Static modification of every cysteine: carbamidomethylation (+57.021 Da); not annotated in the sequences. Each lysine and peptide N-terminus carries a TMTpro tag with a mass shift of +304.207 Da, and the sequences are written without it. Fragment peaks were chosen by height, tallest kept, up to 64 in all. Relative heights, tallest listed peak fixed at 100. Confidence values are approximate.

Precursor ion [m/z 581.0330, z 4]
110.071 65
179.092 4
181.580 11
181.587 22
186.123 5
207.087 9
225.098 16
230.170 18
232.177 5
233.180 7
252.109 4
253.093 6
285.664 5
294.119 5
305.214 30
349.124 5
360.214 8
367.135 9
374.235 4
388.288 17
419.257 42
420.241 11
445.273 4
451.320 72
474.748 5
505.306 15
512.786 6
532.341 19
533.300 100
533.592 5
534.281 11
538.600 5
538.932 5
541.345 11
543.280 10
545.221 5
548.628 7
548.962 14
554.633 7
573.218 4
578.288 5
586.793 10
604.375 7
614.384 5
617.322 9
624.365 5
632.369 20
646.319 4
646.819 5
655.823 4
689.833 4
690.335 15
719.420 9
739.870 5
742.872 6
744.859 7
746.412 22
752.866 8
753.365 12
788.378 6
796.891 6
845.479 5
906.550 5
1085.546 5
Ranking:
1. NNVNVS[+79.9663]HSHNDHMK 65%
2. NNVNVSHS[+79.9663]HNDHMK 35%
Localization is not certain.
Organism: Plasmodium falciparum
Annotated peaks under the best match: 451.320 y1+, 719.420 y3+, 360.214 y3++, 474.748 y5++, 1085.546 y6+, 543.280 y6++, 586.793 y7++, 419.257 b1+, 533.300 b2+, 632.369 b3+, 746.412 b4+, 845.479 b5+, 646.319 y8-H2O++, 689.833 y9-H3PO4++, 752.866 b11-H3PO4++, 505.306 a2+, 604.375 a3+, 207.087 int(HS-H2O), 225.098 int(HS), 252.109 int(HN), 253.093 int(DH), 367.135 int(HND), 110.071 imm H, 305.214 intact tag, 646.819 y8-H2O++ M+1, 753.365 b11-H3PO4++ M+1

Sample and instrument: The origin of the sample is Plasmodium falciparum 3D7. Sample conditions: strain: 3D7; material: schizonts; treatment: compound 2 for 2 h then washout for 15 min; extract: phosphopeptides (SMOAC TiO2 and Fe-NTA), high pH reversed-phase fraction; tmt mix: PKG-GFP control, pkg T695A and pkg T695E lines (rapamycin treated), 3 biological x 2 technical replicates; fraction: 4. Cleavage enzyme: trypsin. Recorded with HCD fragmentation (instrument: Orbitrap Eclipse).